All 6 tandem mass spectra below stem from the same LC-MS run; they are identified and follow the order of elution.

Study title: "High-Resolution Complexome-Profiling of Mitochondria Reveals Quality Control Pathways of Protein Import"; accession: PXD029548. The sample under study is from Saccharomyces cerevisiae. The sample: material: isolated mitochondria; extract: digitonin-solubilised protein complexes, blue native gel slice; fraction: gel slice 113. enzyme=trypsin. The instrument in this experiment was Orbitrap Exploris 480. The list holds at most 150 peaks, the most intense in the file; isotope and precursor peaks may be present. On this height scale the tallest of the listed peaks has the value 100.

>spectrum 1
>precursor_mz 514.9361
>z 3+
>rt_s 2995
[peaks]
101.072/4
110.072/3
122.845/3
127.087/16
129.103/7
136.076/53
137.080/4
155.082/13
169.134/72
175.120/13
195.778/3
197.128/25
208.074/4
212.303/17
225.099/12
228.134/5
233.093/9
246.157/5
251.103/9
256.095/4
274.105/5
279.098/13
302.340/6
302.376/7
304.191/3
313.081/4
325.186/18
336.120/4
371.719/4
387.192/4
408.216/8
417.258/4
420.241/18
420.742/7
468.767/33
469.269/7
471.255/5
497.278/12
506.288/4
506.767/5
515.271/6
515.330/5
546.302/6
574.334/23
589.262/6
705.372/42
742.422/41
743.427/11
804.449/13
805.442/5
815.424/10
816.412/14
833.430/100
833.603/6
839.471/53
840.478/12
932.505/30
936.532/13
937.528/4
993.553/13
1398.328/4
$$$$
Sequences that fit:
#1 YDGTLGPPPVENKR | 99%
Calculated mass: 1541.7838 Da; Error: +1.7 ppm; Cleavages seen: 9 of 13; Precursor neutral mass: 1541.786 Da
Peak annotations: 839.471 (y7), 136.076 (Y immonium), 742.422 (y6), 468.767 (y8²⁺), 420.241 (y7²⁺), 279.098 (b2), 993.553 (y9), 936.532 (y8), 175.120 (y1), 840.478 (y7 iso1), 497.278 (y9²⁺), 743.427 (y6 iso1), 251.103 (a2), 469.269 (y8²⁺ iso1), 420.742 (y7²⁺ iso1), 546.302 (y4), 589.262 (b6-H2O), 471.255 (internal VENK), 274.105 (internal DGT), 336.120 (b3), 256.095 (internal DGT-H2O), 371.719 (y6²⁺), 417.258 (y3), 137.080 (Y immonium iso1), 937.528 (y8 iso1)

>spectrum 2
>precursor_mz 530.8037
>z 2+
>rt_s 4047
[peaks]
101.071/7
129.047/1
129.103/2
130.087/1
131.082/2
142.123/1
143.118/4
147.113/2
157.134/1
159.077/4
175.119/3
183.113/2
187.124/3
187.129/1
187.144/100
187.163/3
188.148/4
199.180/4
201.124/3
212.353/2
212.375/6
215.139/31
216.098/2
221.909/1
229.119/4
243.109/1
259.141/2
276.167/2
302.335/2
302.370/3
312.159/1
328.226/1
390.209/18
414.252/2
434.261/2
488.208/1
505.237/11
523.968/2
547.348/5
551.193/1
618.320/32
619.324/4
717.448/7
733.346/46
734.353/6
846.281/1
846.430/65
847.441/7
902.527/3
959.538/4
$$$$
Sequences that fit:
#1 TGGQGILSSLK | 90%
Calculated mass: 1059.5924 Da; Error: +0.4 ppm; Cleavages seen: 7 of 10; Precursor neutral mass: 1059.593 Da
Peak annotations: 101.071 (Q immonium), 717.448 (y7), 547.348 (y5), 959.538 (y10), 159.077 (b2), 902.527 (y9), 434.261 (y4), 131.082 (a2), 216.098 (b3), 147.113 (y1), 129.103 (y1-H2O), 414.252 (y8-H2O²⁺), 130.087 (y1-NH3)
Probable second peptide in the scan: TLLDIDNTR/2 at m/z 530.79, with 175.119 (y1), 215.139 (b2), 276.167 (y2), 328.226 (b3), 390.209 (y3), 505.237 (y4), 618.320 (y5), 733.346 (y6), 846.430 (y7)

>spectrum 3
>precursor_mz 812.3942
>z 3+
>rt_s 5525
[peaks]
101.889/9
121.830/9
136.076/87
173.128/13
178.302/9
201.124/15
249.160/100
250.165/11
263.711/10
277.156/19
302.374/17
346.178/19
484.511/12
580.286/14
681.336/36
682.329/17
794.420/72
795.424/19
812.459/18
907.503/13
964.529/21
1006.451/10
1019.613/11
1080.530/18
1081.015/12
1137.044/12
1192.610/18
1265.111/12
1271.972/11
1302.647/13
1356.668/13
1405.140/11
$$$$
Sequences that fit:
#1 YISLNDMDKYNNGILTNYQR | 90%
Calculated mass: 2434.1587 Da; Error: +0.8 ppm; Cleavages seen: 7 of 19; Precursor neutral mass: 2434.161 Da
Peak annotations: 249.160 (a2), 136.076 (Y immonium), 794.420 (y6), 681.336 (y5), 964.529 (y8), 795.424 (y6 iso1), 346.178 (b3-H2O), 277.156 (b2), 1192.610 (y10), 201.124 (internal IS), 580.286 (y4), 907.503 (y7), 173.128 (internal IS-CO), 250.165 (a2 iso1)

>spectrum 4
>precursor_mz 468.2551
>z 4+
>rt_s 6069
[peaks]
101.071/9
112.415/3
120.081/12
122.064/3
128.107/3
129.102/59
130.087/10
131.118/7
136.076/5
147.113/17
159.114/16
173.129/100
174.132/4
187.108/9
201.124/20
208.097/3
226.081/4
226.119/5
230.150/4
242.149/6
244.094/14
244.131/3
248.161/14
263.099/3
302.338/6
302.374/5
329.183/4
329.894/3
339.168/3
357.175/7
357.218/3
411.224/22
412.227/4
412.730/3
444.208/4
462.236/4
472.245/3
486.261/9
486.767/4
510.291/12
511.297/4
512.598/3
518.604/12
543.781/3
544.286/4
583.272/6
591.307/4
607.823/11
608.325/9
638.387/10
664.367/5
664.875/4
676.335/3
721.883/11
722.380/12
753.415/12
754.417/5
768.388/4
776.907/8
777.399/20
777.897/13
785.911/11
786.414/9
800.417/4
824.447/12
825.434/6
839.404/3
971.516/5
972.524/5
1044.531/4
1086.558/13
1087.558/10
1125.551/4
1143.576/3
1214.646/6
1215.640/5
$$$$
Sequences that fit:
#1 VSLQDIKDFADKVYTK | 99%
Calculated mass: 1868.9884 Da; Error: +1.6 ppm; Cleavages seen: 14 of 15; Precursor neutral mass: 1868.991 Da
Peak annotations: 173.129 (internal SL-CO), 129.102 (y1-H2O), 411.224 (y3), 201.124 (internal SL), 777.399 (y13-NH3²⁺), 147.113 (y1), 159.114 (a2), 244.094 (internal QD), 248.161 (y2), 777.897 (y13-NH3²⁺ iso1), 1086.558 (y9), 510.291 (y4), 824.447 (y7), 722.380 (y12²⁺ iso1), 753.415 (y6), 120.081 (F immonium), 607.823 (y10²⁺), 721.883 (y12²⁺), 785.911 (y13²⁺), 638.387 (y5), 130.087 (y1-NH3), 1087.558 (y9 iso1), 786.414 (y13²⁺ iso1), 187.108 (b2), 608.325 (y10²⁺ iso1), 486.261 (y8²⁺), 101.071 (Q immonium), 776.907 (y13-H2O²⁺), 357.175 (internal LQD), 242.149 (internal LQ), 1214.646 (y10), 971.516 (y8), 136.076 (Y immonium), 754.417 (y6 iso1), 664.367 (y11²⁺), 1215.640 (y10 iso1), 972.524 (y8 iso1), 412.227 (y3 iso1), 486.767 (y8²⁺ iso1), 230.150 (y2-H2O), 462.236 (internal KDFA), 329.183 (internal SLQ), 174.132 (internal SL-CO iso1), 444.208 (internal SLQD), 511.297 (y4 iso1), 543.781 (y9²⁺), 244.131 (internal KD)

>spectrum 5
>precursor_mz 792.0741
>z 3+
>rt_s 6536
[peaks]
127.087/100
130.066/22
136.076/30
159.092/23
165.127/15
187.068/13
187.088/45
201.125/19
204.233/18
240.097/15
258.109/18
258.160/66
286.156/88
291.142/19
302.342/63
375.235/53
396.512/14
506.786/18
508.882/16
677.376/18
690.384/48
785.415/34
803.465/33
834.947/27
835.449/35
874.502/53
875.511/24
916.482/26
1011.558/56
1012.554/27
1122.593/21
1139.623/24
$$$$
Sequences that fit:
#1 VWEQYVTDTLQHALSLDSLR | 99%
Calculated mass: 2373.1965 Da; Error: +1.7 ppm; Cleavages seen: 11 of 19; Precursor neutral mass: 2373.200 Da
Peak annotations: 286.156 (b2), 258.160 (a2), 1011.558 (y9), 375.235 (y3), 874.502 (y8), 690.384 (y6), 835.449 (y15²⁺ iso1), 785.415 (y14²⁺), 803.465 (y7), 136.076 (Y immonium), 834.947 (y15²⁺), 1012.554 (y9 iso1), 916.482 (y16²⁺), 1139.623 (y10), 875.511 (y8 iso1), 159.092 (W immonium), 1122.593 (y10-NH3), 201.125 (internal VT), 677.376 (y12²⁺), 258.109 (internal EQ), 240.097 (internal EQ-H2O)

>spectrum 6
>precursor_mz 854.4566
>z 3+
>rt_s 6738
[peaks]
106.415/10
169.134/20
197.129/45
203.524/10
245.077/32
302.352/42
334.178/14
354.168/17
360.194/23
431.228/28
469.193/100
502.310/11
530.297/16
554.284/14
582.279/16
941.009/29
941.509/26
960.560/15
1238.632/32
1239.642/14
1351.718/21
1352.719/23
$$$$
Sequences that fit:
#1 (-17.03)-QIEDLVPVYAVLDYTNSEIIKR | 90%
Calculated mass: 2560.3425 Da; Error: +2.1 ppm; Cleavages seen: 7 of 21; Precursor neutral mass: 2560.348 Da
Peak annotations: 469.193 (b4), 197.129 (a2), 245.077 (internal ED), 1238.632 (y10), 941.009 (y16²⁺), 431.228 (internal PVYA), 941.509 (y16²⁺ iso1), 360.194 (internal PVY), 1352.719 (y11 iso1), 1351.718 (y11), 354.168 (b3), 530.297 (internal PVYAV), 582.279 (b5), 960.560 (y8), 334.178 (internal VYA), 1239.642 (y10 iso1), 554.284 (a5)